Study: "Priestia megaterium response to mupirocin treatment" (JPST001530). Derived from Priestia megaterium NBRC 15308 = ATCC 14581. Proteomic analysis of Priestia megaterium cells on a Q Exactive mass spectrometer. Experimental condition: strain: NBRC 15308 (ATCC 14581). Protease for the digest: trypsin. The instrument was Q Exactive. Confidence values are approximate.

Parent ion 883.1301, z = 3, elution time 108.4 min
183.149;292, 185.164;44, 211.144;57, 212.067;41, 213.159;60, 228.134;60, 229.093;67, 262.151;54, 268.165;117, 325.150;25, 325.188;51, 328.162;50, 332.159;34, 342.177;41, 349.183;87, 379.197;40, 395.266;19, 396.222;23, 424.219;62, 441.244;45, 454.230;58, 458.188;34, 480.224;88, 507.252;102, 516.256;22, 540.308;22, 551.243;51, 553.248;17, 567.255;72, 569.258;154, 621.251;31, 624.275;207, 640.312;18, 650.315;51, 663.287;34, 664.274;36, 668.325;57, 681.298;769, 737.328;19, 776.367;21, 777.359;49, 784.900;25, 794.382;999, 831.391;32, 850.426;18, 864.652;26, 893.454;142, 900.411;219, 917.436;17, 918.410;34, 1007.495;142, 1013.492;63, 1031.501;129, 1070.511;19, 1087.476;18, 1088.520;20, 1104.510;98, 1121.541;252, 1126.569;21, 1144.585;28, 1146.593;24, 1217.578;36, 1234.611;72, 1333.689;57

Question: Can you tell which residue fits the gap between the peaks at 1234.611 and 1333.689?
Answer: The gap amounts to 99.078; the matching residue is valine (V) at residue mass 99.068.

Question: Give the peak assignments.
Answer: 262.151 y2; 349.183 y3; 480.224 y4; 567.255 y5; 624.275 y6; 681.298 y7; 794.382 y8; 893.454 y9; 1007.495 y10; 1121.541 y11; 1234.611 y12; 1333.689 y13; 268.165 b3; 1088.520 b11; 332.159 y3-NH3; 663.287 y7-H2O; 664.274 y7-NH3; 776.367 y8-H2O; 777.359 y8-NH3; 1104.510 y11-NH3; 1217.578 y12-NH3; 1070.511 b11-H2O; 183.149 int LP-CO; 185.164 int IV-CO; 211.144 int LP; 213.159 int IV; 228.134 int LN; 229.093 int NN; 325.188 int PIGG; 328.162 int NNV; 342.177 int LNN; 441.244 int VLNN; 454.230 int PIGGE; 569.258 int PIGGED

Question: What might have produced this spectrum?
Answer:
  GLPIGGEDVYSLIVLNNVLGGSMSSR	confident, 99%